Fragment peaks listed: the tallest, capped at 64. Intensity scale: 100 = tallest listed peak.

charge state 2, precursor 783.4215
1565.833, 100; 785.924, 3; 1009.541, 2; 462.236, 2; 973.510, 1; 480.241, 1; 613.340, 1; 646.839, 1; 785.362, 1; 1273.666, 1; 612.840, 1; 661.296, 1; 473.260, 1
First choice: LTEGRPYGVIEGFK (0.60)
Observed mass: 1564.828 Da
Fragment ions: 462.236 -> y4-H2O+ | 480.241 -> y4+ | 973.510 -> b9+ | 1009.541 -> y9+ | 1565.833 -> p+

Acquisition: Biological source: Flavobacterium johnsoniae. Conditions of this sample: medium: CYE medium. Digestion protease: trypsin. Acquired on timsTOF Pro.